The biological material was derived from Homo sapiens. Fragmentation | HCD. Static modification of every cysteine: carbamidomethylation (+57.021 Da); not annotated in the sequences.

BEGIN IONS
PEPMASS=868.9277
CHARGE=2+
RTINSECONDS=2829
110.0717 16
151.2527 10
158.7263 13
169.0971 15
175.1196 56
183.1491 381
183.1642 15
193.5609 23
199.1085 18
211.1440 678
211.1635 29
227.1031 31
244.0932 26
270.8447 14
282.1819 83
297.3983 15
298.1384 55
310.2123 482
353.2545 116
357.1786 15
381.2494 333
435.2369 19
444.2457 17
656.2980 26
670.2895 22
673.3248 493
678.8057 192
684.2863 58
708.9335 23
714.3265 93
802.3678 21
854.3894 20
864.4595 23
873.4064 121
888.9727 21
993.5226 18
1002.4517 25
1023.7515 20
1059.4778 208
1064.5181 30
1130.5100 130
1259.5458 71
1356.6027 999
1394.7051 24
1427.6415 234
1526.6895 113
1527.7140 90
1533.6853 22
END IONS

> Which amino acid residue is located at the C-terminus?
R, arginine.

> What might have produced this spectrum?
PLVAPEAGEAEPGSQER
Match confidence: firm, 99%

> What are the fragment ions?
169.0971 is int. AP | 175.1196 is y1 | 183.1491 is a2 | 199.1085 is int. PE-CO | 211.1440 is b2 | 227.1031 is int. PE | 298.1384 is int. APE | 310.2123 is b3 | 353.2545 is a4 | 381.2494 is b4 | 656.2980 is y6-NH3 | 670.2895 is y13-NH3 2+ | 673.3248 is y6 | 678.8057 is y13 2+ | 714.3265 is y14 2+ | 802.3678 is y7 | 864.4595 is b9 | 873.4064 is y8 | 1002.4517 is y9 | 1059.4778 is y10 | 1064.5181 is b11 | 1130.5100 is y11 | 1259.5458 is y12 | 1356.6027 is y13 | 1427.6415 is y14 | 1526.6895 is y15

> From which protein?
Kinesin light chain 2 (KLC2, Q9H0B6), residues 41 to 57.